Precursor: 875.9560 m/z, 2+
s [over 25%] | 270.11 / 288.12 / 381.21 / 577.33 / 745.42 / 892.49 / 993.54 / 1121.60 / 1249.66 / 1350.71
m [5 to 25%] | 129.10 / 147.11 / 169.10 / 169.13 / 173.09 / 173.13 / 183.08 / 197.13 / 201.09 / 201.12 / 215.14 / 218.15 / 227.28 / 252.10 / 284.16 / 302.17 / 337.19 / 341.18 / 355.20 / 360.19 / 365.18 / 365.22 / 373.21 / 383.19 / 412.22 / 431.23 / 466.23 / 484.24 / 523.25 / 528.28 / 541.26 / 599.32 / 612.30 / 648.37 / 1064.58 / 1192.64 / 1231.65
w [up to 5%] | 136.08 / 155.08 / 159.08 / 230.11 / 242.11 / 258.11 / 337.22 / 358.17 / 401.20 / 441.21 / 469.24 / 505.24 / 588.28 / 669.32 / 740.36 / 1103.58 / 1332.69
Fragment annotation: {"y1-H2O": 129.10, "imm. Y": 136.08, "y1": 147.11, "AS internal": 159.08, "PA internal": 169.10, "PV-CO internal": 169.13, "a2": 173.09, "b2-H2O": 183.08, "PV internal": 197.13, "b2": 201.09, "y2-NH3": 201.12, "LT internal": 215.14, "y2": 218.15, "TGA internal": 230.11, "b3-H2O": 270.11, "SLT-H2O internal": 284.16, "b3": 288.12, "SLT internal": 302.17, "PVY internal": 360.19, "PAPV internal": 365.22, "a4": 373.21, "y3": 381.21, "b4-H2O": 383.19, "b4": 401.20, "APVY internal": 431.23, "b5-H2O": 484.24, "PAPVY internal": 528.28, "b6-H2O": 541.26, "y5": 577.33, "PAPVYA internal": 599.32, "b7-H2O": 612.30, "y6": 648.37, "b8-H2O": 669.32, "b9-H2O": 740.36, "y7": 745.42, "y8": 892.49, "y9": 993.54, "y10": 1064.58, "y11": 1121.60, "y12": 1192.64, "y13-H2O": 1231.65, "y13": 1249.66, "y14-H2O": 1332.69, "y14": 1350.71}
Sequences that fit:
* EASLTGAGATFPAPVYAK - confident
Calculated monoisotopic mass: 1749.8938 Da; Share of listed intensity explained: 84%; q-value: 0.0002

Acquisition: The digesting enzyme was trypsin. The fragmentation method was HCD.